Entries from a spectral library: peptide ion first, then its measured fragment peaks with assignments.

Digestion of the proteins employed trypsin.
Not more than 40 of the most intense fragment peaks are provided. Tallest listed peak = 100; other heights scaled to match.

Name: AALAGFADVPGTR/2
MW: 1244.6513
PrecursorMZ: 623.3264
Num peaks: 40
215.1385 10
219.1074 10
255.0829 7
256.1583 21
299.2041 21
313.1852 6 internal ALAG
341.1736 9
352.1384 7
384.2173 9
384.2275 9 b5
413.2066 7 y4-NH3
418.2028 13
430.2350 100 y4
460.2255 6
470.7107 6
479.7244 11
503.2917 21 a6
519.2444 6
529.3051 46 y5
531.2855 13
531.2994 9 b6
561.2535 7
566.7784 9
575.2792 8
644.3326 62 y6
698.6763 6
715.3648 91 y7
717.3542 11 b8
758.3642 7
816.4213 7 b9
819.4607 13
862.4355 55 y8
886.4083 13
919.4590 78 y9
948.4964 13
990.4977 21 y10
991.5028 25 y10 iso1
1004.5363 8
1227.6266 19
1244.6230 47
Estimated confidence: firm

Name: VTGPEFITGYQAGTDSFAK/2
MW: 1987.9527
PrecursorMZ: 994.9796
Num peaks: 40
256.1625 1
261.1529 1
365.2178 2 y3
368.2047 1
452.2385 1
484.2361 1 b5
527.2786 2
544.2717 2
567.2661 3 y5
603.3084 1 a6
613.2886 2 b6-H2O
623.3574 2
627.3589 1
631.3040 8 b6
640.3604 4
645.3143 2
717.3949 1
725.3580 6 y7
744.3845 18 b7
769.4069 1
771.3547 2
771.4278 2
787.4303 14
796.3844 3 y8
827.4210 4 b8-H2O
845.4441 4 b8
987.4152 1
1087.4952 3 y10
1144.5332 3 y11
1200.5916 4
1245.5597 4 y12
1731.8248 4 y16
1769.8511 2
1788.8418 14 y17
1843.9192 4
1844.8599 11
1890.8839 4
1970.9442 4
1988.8579 17
1988.9529 100 precursor
Estimated confidence: firm

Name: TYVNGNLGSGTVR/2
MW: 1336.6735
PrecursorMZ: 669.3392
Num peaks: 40
238.1213 11
264.1340 7
265.1107 41
275.1279 9
326.1452 8
364.1923 14
377.1984 9
383.1976 7
412.7112 7
432.2464 17
471.2198 8
478.2194 13 b4
481.2444 7
499.2627 8
503.2517 7
519.2776 22 y5
521.2646 10
535.2471 18 b5
547.8218 8
554.3256 7
555.2865 7
576.2178 8
576.3043 92 y6
610.3054 20 y12-NH3++
618.8147 11 y12++
625.2814 8
632.2664 25 b6-NH3
649.2931 11 b6
651.2504 7
652.3268 7
689.3901 58 y7
762.3702 7 b7
803.4368 13 y8
860.4526 54 y9
974.4948 100 y10
974.5173 19
1056.5677 10
1073.5621 38 y11
1320.6378 62
1339.7295 70
Estimated confidence: firm

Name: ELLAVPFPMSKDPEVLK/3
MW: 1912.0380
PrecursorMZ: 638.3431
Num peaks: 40
243.1303 14 b2
245.1227 6
326.1710 7 internal PEV
338.1990 17 b3-H2O
339.2128 7
356.2161 7 b3
409.2387 25 b4-H2O
427.2574 7 b4
507.2494 6
508.3102 18 b5-H2O
549.3440 9
559.2498 8 internal PMSKD
561.7141 6
570.9825 7
585.3550 14 y5
600.8079 5
602.6393 6
603.3049 7
613.3173 7
619.2750 7
621.8852 7
633.3657 5
646.3326 8
681.8062 5
683.8938 6
694.3627 100 y12++
700.3595 16
743.8981 30 y13++
744.4018 36 y13++ iso1
797.3939 7
803.3726 17
811.8658 11
828.4711 6 y7
915.5037 8 y8
1143.5991 96 y10
1143.6221 6
1388.7200 93
1557.8246 96 y14
1670.9171 54 y15
1914.9796 16
Estimated confidence: firm

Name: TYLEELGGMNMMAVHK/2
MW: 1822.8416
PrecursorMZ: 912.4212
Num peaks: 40
237.1184 7 a2
238.1189 5
277.1509 5
284.1721 5 y2
333.1733 5
372.1756 6 internal LEE
374.2273 6
378.1948 8 b3
379.2083 6
385.1612 11
401.1934 6
456.2114 5
469.1850 5
479.2457 6
530.2311 8
594.7852 9 y11++
636.2787 8 b5
647.3849 7
693.3027 5
705.3668 7
713.7017 5
716.3593 5 y6
723.8272 14 y13++
726.3299 6
749.3592 9 b6
771.8698 7 y14-NH3++
806.3774 5 b7
830.3932 8 y7
887.3850 6
896.4933 5
902.9617 7
914.0329 16
931.4119 5
963.4272 5
992.0704 6
1018.4634 11 y9
1075.4764 16 y10
1080.4912 5
1559.7255 33 y14
1823.8374 100 precursor
Estimated confidence: firm